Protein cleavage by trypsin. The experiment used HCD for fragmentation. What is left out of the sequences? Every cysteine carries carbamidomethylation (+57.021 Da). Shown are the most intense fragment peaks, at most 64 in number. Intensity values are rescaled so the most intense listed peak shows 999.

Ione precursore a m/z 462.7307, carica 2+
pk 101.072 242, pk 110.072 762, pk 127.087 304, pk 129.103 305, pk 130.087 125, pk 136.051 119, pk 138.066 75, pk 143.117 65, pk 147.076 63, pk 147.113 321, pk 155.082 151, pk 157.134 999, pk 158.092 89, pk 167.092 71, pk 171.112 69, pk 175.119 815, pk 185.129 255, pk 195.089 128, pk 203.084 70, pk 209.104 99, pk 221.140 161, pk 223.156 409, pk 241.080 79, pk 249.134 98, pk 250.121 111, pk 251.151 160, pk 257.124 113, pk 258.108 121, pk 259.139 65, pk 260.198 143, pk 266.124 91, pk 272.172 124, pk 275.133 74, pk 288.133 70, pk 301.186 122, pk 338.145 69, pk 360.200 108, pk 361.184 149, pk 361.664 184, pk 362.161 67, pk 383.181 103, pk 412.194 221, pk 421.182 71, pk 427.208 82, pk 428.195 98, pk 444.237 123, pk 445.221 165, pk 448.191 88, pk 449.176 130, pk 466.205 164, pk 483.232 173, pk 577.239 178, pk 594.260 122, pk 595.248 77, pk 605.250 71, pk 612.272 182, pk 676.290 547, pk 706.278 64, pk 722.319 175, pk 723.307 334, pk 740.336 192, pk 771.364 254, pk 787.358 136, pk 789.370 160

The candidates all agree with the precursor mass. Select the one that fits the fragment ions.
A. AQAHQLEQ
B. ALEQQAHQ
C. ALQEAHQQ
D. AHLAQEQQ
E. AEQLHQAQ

Option: C; peptide: ALQEAHQQ. In terms of matched b and y ions, the counts are 2 for A, 5 for B, 8 for C, 4 for D and 3 for E.

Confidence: 99%
Peak identities:
- 101.07: Q immonium
- 110.07: H immonium
- 147.08: y1
- 157.13: a2
- 185.13: b2
- 257.12: y2-H2O
- 258.11: y2-NH3
- 275.13: y2
- 338.15: int. EAH
- 361.66: y6-H2O++
- 362.16: y6-NH3++
- 412.19: y3
- 427.21: y7++
- 466.21: y4-NH3
- 483.23: y4
- 594.26: y5-H2O
- 595.25: y5-NH3
- 612.27: y5
- 722.32: y6-H2O
- 723.31: y6-NH3
- 740.34: y6